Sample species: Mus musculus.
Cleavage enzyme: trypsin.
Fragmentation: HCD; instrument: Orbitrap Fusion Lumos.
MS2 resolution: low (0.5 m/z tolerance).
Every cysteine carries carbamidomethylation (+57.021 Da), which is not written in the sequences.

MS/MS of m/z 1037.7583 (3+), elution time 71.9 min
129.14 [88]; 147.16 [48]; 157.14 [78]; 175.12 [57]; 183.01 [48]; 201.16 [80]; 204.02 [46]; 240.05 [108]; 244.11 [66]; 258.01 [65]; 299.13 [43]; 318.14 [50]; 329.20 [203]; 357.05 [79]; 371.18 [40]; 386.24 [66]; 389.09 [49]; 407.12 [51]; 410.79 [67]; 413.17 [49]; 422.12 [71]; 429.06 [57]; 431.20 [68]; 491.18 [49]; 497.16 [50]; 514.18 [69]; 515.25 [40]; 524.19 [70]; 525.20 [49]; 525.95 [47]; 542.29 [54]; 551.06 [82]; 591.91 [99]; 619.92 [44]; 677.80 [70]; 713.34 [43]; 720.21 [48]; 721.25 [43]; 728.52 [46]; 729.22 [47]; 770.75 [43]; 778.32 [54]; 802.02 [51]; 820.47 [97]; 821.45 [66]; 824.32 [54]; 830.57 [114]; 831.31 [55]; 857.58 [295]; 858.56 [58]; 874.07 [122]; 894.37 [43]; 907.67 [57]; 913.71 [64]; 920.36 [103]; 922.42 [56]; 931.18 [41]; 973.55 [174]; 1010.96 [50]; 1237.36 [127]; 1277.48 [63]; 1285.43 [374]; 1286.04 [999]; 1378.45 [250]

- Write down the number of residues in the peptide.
  A total of 27 residues.

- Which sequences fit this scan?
  1) LSGVGQPYCECNSGFTGDSCDREISCR - 0.99

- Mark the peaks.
  157.14 -> y1-H2O; 175.12 -> y1; 183.01 -> b2-H2O; 201.16 -> b2; 240.05 -> b3-H2O; 258.01 -> b3; 318.14 -> y2-NH3; 329.20 -> a4; 410.79 -> y6++; 422.12 -> y3; 524.19 -> b6-H2O; 542.29 -> b6; 591.91 -> y9++; 677.80 -> y11++; 802.02 -> y13++; 820.47 -> y6; 821.45 -> y6 13C; 830.57 -> y14++; 857.58 -> y21+++; 874.07 -> y15++; 1010.96 -> y17++; 1237.36 -> y20++; 1285.43 -> y21++; 1378.45 -> y23++

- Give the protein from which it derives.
  Slit homolog 2 protein (Slit2, Q9R1B9), residues 1420 to 1446.

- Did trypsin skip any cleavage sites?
  Missed after R22; count 1.